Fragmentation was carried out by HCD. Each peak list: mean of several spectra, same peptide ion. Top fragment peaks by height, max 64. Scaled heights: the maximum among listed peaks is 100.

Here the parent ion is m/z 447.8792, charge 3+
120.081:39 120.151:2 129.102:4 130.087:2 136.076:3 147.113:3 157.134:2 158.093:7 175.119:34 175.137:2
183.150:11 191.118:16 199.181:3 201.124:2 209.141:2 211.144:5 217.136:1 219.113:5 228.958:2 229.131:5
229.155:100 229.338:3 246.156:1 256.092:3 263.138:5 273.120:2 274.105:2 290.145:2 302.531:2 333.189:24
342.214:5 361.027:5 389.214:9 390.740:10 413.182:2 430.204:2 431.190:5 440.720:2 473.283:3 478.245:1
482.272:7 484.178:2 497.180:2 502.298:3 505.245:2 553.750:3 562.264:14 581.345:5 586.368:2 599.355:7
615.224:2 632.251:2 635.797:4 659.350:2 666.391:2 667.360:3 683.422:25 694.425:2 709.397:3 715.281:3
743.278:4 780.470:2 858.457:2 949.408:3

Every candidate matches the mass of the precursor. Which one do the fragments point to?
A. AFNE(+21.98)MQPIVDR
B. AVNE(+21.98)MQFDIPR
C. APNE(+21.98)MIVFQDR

Chosen: A (AFNE(+21.98)MQPIVDR). Totals of matched b and y ions: 13 for A, 2 for B and 4 for C.

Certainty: 0.99
Fragment ions: 175.119 is y1; 290.145 is y2; 389.214 is y3; 502.298 is y4; 599.355 is y5; 858.457 is y7; 505.245 is y8²⁺; 562.264 is y9²⁺; 635.797 is y10²⁺; 219.113 is b2; 484.178 is b4; 615.224 is b5; 743.278 is b6; 158.093 is y1-NH3; 273.120 is y2-NH3; 581.345 is y5-H2O; 709.397 is y6-H2O; 553.750 is y9-NH3²⁺; 191.118 is a2; 715.281 is a6; 120.081 is imm. F